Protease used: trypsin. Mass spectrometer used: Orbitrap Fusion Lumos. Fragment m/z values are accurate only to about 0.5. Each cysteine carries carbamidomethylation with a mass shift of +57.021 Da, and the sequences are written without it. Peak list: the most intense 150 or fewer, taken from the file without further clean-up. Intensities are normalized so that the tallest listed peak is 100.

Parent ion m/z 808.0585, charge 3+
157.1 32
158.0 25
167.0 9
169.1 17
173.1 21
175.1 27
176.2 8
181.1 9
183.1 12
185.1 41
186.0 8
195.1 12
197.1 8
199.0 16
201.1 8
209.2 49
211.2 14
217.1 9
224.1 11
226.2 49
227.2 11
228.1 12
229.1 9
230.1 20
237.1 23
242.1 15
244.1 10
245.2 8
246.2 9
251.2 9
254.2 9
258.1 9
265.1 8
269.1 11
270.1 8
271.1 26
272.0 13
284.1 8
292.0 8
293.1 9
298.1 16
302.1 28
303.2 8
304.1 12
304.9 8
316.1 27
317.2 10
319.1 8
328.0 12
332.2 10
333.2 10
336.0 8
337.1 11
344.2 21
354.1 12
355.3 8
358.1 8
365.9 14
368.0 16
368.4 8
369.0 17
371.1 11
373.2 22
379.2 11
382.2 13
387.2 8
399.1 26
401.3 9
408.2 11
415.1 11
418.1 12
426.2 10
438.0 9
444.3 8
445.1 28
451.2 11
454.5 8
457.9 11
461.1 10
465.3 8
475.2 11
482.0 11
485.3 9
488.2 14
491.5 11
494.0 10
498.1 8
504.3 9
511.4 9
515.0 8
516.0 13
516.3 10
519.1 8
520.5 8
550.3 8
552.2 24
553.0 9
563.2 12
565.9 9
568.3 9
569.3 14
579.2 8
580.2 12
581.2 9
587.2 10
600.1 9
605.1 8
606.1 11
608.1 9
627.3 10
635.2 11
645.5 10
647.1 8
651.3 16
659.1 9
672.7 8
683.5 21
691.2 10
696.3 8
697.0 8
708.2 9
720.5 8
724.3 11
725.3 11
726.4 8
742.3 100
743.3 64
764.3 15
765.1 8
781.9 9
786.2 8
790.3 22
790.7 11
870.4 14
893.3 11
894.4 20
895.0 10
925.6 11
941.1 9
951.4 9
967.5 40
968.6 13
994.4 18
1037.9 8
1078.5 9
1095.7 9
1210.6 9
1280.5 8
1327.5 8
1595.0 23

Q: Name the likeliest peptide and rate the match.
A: ALMVHVGGDNMSDQPKPLGGGGER - high

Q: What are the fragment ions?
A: {"742.3": "y8+", "185.1": "b2+", "967.5": "y10+", "157.1": "a2+ or y1-H2O+", "175.1": "y1+", "316.1": "b3+", "552.2": "b5+", "651.3": "b6+", "298.1": "b3-H2O+", "870.4": "y9+", "968.6": "y10+ 13C", "563.2": "b11++", "418.1": "y4+", "304.1": "y2+", "475.2": "y5+", "724.3": "y8-H2O+", "415.1": "b4+", "1210.6": "y12+", "553.0": "b5+ 13C", "167.0": "b2-H2O+", "1095.7": "y11+", "387.2": "a4+", "1327.5": "b13+"}